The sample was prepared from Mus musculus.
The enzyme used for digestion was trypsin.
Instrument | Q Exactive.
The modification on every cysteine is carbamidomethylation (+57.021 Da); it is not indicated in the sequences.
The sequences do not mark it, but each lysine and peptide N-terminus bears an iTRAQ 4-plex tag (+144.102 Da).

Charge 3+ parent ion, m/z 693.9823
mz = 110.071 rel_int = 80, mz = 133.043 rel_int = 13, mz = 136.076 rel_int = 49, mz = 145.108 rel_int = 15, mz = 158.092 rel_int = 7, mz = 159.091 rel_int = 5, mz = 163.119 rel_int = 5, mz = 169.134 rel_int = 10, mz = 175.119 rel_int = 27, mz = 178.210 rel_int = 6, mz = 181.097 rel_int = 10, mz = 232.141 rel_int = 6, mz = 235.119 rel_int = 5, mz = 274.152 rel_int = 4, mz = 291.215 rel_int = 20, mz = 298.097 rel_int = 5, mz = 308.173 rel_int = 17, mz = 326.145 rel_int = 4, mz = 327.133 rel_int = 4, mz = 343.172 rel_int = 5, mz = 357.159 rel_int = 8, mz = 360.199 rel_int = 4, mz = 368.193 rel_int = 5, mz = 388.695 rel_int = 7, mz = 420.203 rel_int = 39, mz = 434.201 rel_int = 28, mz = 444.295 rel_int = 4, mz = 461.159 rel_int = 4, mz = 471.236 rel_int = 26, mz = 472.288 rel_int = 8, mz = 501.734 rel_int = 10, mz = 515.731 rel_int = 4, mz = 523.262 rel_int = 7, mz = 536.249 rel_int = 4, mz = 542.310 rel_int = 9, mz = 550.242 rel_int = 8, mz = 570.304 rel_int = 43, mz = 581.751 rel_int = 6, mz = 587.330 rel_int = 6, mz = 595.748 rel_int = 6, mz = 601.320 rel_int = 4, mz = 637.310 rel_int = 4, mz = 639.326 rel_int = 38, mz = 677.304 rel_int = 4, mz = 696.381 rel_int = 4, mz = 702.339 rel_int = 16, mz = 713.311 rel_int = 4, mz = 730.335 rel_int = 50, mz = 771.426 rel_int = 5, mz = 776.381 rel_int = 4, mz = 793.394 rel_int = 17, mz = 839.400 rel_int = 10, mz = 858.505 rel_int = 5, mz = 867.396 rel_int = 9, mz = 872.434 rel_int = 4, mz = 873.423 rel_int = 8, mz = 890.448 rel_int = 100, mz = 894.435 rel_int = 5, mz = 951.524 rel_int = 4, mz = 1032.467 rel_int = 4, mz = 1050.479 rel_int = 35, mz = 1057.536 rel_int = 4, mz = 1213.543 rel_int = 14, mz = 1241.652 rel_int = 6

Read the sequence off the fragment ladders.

The precursor ion at m/z 693.9823 carries charge 3+, so its neutral mass is 2078.925 Da.

y ions: C-terminus first, starting mass water plus a proton (19.018):
y1 175.119: +156.101 = R
y2 232.141: +57.022 = G
y3 360.199: +128.058 = Q
y4 523.262: +163.063 = Y
y5 637.310: +114.048 = N
y 793.394: +156.084 = possibly R, or G + V (order not shown)
y 890.448: +97.054 = P
y 1050.479: +160.031 = C(+57.02)
y 1213.543: +163.064 = Y
From: last y ion; to: whole peptide (MH+); difference: 866.39 = an unassigned stretch

b series, N-terminal residue first, counted from a proton (1.007):
b1 308.173: +307.166 = Y with the terminal +144.10
b2 471.236: +163.063 = Y
b3 570.304: +99.068 = V
b4 730.335: +160.031 = C(+57.02)
b5 867.396: +137.061 = H

Together the steps give YYVCHYCP<156.084>NYQGR, with each open stretch written as its mass.

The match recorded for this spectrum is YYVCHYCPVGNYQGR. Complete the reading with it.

156.084: VG, 156.090 by calculation
Peptide mass: 2078.921 Da (calculated).

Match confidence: 0.99
Ion assignments:
110.071  imm. H
133.043  imm. C(cam)
136.076  imm. Y
145.108  cleaved tag
158.092  y1-NH3
175.119  y1
232.141  y2
298.097  int CH
308.173  b1
343.172  y3-NH3
357.159  int CPV
360.199  y3
368.193  int PVGN
434.201  b5(2+)
461.159  int CHY
471.236  b2
515.731  b6(2+)
523.262  y4
542.310  a3
570.304  b3
595.748  b7(2+)
637.310  y5
677.304  y6-NH3
702.339  a4
713.311  b10-H2O(2+)
730.335  b4
793.394  y7
839.400  a5
867.396  b5
873.423  y8-NH3
890.448  y8
1050.479  y9
1213.543  y10